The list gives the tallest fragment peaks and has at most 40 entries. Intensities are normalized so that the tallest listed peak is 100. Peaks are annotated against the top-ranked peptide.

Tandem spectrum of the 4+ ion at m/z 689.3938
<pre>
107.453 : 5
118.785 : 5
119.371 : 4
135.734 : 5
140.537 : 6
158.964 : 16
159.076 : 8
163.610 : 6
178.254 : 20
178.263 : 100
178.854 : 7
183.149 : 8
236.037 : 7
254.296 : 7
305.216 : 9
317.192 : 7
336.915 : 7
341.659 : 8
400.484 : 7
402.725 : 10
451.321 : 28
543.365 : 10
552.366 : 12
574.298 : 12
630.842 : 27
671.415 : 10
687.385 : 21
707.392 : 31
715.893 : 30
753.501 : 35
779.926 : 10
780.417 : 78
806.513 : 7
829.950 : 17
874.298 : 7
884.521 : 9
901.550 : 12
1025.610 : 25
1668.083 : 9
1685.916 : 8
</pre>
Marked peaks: y(3) (317.192); y(5) (543.365); y(7) (753.501); y(11) (1025.610); b(7)(2+) (574.298); b(8)(2+) (630.842); b(9)(2+) (687.385); b(10)(2+) (715.893); b(11)(2+) (780.417); b(12)(2+) (829.950); internal-GT (159.076); intact tag (305.216)
Assignment: [TMTpro]-GREELEELLGEVAGGGTPLLIAAR (high, 90%)
Mass error: +7.7 ppm
Bond coverage: 10 of 23
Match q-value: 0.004
Residues the ladder does not order: G1-E7, G14-T17, P18-L19, A22-R24

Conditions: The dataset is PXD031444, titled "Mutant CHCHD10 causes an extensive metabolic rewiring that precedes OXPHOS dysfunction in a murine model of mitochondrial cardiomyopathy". Origin (species): Mus musculus. The peptides result from digestion with trypsin. Fragmentation was carried out by HCD, with Orbitrap Fusion Lumos as the instrument.